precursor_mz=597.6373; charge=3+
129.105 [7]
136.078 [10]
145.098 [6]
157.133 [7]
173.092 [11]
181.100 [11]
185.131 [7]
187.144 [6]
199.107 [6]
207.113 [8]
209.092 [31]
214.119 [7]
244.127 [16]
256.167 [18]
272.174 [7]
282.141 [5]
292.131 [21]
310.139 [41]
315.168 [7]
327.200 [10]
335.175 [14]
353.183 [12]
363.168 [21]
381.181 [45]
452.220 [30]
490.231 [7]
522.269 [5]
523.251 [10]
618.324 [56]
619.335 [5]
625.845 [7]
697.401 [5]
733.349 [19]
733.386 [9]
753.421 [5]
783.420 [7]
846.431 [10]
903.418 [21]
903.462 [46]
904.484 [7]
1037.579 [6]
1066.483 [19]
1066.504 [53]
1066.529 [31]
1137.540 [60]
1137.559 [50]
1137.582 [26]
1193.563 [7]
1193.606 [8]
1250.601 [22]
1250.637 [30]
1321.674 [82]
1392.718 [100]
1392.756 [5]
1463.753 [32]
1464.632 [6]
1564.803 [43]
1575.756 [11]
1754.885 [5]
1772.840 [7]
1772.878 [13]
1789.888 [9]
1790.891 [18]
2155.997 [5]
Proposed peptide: EPTAAAIAYGLDKREGE (prob. 99%)
Modifications: none; Formula: C77H123N21O28; Mass error: +3.0 ppm; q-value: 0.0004; Stretches of unproven order: E1-P2, R14-E17
Annotated peaks:
129.105 [7] [unassigned]
136.078 [10] [imm Y]
145.098 [6] [internal-TA-CO]
157.133 [7] [internal-AI-CO]
173.092 [11] [internal-TA]
181.100 [11] [unassigned]
185.131 [7] [internal-AI]
187.144 [6] [unassigned]
199.107 [6] [a2]
207.113 [8] [unassigned]
209.092 [31] [b2-H2O]
214.119 [7] [internal-AAA]
244.127 [16] [unassigned]
256.167 [18] [internal-AAI]
272.174 [7] [unassigned]
282.141 [5] [unassigned]
292.131 [21] [internal-AYG]
310.139 [41] [b3-H2O]
315.168 [7] [internal-TAAA]
327.200 [10] [unassigned]
335.175 [14] [unassigned]
353.183 [12] [unassigned]
363.168 [21] [unassigned]
381.181 [45] [b4-H2O]
452.220 [30] [b5-H2O]
490.231 [7] [y4]
522.269 [5] [y15^3]
523.251 [10] [b6-H2O]
618.324 [56] [y5]
619.335 [5] [unassigned]
625.845 [7] [unassigned]
697.401 [5] [unassigned]
733.349 [19] [y6]
733.386 [9] [unassigned]
753.421 [5] [unassigned]
783.420 [7] [unassigned]
846.431 [10] [y7]
903.418 [21] [unassigned]
903.462 [46] [y8]
904.484 [7] [unassigned]
1037.579 [6] [unassigned]
1066.483 [19] [unassigned]
1066.504 [53] [y9]
1066.529 [31] [unassigned]
1137.540 [60] [unassigned]
1137.559 [50] [y10]
1137.582 [26] [unassigned]
1193.563 [7] [unassigned]
1193.606 [8] [unassigned]
1250.601 [22] [unassigned]
1250.637 [30] [y11]
1321.674 [82] [y12]
1392.718 [100] [y13]
1392.756 [5] [unassigned]
1463.753 [32] [y14]
1464.632 [6] [unassigned]
1564.803 [43] [y15]
1575.756 [11] [unassigned]
1754.885 [5] [unassigned]
1772.840 [7] [unassigned]
1772.878 [13] [unassigned]
1789.888 [9] [unassigned]
1790.891 [18] [precursor]
2155.997 [5] [unassigned]

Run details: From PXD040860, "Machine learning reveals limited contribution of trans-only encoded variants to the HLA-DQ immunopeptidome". The sample was obtained from Homo sapiens. The peptides went into the measurement without being digested by a protease. Instrument of acquisition: TripleTOF 5600.